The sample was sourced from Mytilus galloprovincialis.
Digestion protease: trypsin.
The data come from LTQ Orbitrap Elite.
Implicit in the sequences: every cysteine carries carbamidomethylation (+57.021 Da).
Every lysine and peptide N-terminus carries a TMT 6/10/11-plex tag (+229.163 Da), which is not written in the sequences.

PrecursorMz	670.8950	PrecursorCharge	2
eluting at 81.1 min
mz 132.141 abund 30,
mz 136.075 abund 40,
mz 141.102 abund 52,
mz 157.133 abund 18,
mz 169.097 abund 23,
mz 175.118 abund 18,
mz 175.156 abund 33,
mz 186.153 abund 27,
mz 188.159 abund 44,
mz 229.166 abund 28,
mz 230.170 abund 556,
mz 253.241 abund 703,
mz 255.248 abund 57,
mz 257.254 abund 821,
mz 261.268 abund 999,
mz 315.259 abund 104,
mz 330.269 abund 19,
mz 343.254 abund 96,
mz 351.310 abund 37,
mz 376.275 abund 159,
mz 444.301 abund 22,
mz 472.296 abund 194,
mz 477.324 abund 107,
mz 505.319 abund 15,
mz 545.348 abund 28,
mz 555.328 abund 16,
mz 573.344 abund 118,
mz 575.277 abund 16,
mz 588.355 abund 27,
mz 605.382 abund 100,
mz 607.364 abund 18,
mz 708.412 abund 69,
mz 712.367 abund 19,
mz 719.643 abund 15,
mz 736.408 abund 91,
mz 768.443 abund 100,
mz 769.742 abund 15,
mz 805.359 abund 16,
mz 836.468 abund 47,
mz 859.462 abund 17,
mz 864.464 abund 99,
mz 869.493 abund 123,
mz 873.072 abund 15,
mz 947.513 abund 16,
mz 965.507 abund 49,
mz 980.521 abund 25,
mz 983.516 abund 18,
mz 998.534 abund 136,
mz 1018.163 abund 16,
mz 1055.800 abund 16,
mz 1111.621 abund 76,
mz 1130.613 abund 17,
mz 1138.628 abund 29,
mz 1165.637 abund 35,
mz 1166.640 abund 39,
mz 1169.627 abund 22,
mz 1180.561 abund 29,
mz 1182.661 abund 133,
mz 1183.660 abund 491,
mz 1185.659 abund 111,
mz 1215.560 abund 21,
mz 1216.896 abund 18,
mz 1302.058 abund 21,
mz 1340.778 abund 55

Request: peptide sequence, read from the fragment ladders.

With a charge of 2+, the precursor at m/z 670.8950 amounts to 1339.775 Da as a neutral molecule.

y ladder from the C-terminus, baseline water + proton = 19.018:
y1 376.275: +357.257 = K(+229.16)
y2 477.324: +101.049 = T
y3 605.382: +128.058 = Q
y4 768.443: +163.061 = Y
y5 869.493: +101.050 = T
y6 998.534: +129.041 = a gap consistent with E
End of the y ladder to MH+: 342.25 = L/I with the terminal +229.16

b series from the N-terminal end, starting value H+ (1.007):
b1 343.254: +342.247 = L/I with the terminal +229.16
b2 472.296: +129.042 = a gap consistent with E
b3 573.344: +101.048 = T
b4 736.408: +163.064 = Y
b5 864.464: +128.056 = Q
b6 965.507: +101.043 = T
Remaining mass between the last b ion and MH+ - H2O: 357.27 = K(+229.16)

The steps fix L[129.042 Da]TYQTK, where a mass stands for residues that they leave open. L = Leu or Ile.

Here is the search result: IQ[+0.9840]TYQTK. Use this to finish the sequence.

129.042 = Q[+0.9840] (calculated 129.043)
Whole peptide: calculated 1339.775 Da, measured 1339.775.

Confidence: confident
Ions assigned:
mz,ion
136.075,immonium Y
230.170,intact tag
315.259,a1
343.254,b1
376.275,y1
444.301,a2
472.296,b2
477.324,y2
545.348,a3
555.328,b3-H2O
573.344,b3
588.355,y3-NH3
605.382,y3
708.412,a4
736.408,b4
768.443,y4
836.468,a5
864.464,b5
869.493,y5
965.507,b6
980.521,y6-H2O
998.534,y6
1340.778,p